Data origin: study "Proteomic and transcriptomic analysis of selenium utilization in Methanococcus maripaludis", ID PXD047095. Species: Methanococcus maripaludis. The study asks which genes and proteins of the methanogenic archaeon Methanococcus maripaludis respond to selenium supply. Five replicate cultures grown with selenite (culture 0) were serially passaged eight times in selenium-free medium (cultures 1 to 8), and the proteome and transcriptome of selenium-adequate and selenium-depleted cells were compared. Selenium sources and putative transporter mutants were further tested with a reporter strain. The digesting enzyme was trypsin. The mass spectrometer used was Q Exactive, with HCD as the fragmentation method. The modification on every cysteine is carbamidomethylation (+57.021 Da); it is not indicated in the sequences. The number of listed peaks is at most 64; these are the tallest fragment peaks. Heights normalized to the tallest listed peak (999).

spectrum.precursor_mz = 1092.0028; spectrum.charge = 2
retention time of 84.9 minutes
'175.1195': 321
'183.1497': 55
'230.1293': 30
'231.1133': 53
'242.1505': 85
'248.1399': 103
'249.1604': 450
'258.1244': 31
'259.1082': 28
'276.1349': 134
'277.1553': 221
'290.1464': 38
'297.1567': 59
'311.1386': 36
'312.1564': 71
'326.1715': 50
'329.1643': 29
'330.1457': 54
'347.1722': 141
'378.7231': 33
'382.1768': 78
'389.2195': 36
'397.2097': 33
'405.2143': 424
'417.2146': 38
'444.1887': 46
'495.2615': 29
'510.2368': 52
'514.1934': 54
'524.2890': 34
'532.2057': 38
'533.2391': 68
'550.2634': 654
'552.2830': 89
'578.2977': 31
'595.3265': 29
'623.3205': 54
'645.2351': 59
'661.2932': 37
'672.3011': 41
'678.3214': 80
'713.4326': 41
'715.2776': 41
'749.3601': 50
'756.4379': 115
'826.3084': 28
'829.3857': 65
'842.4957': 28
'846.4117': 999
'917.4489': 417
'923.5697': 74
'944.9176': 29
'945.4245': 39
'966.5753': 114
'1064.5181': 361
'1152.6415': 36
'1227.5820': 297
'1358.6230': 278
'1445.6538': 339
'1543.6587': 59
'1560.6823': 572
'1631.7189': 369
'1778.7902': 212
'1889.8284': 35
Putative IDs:
1. YIQFADSMYFAPAQPYDR, probability 0.99
PTMs: none
Precursor mass error: +3.7 ppm
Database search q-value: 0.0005
Precursor neutral mass: 2181.991 Da
Residues whose order the peaks leave open: Y1-I2, P15-Y16
Assignments:
846.4117 → y7
550.2634 → y4
1560.6823 → y13
249.1604 → a2
405.2143 → b3
917.4489 → y8
1631.7189 → y14
1064.5181 → y9
1445.6538 → y12
175.1195 → y1
1227.5820 → y10
1358.6230 → y11
277.1553 → b2
1778.7902 → y15
347.1722 → int. QFA
276.1349 → int. QF
248.1399 → int. QF-CO
552.2830 → b4
242.1505 → int. IQ
678.3214 → y5
382.1768 → int. YFA
533.2391 → y4-NH3
829.3857 → y7-NH3
297.1567 → int. PAQ
1543.6587 → y13-NH3
623.3205 → b5
749.3601 → y6
672.3011 → int. PAQPYD
945.4245 → y16-H2O^2+i
290.1464 → y2
661.2932 → y5-NH3
311.1386 → int. YF
389.2195 → int. IQF
1889.8284 → y16-NH3
524.2890 → a4
595.3265 → a5
944.9176 → y16-H2O^2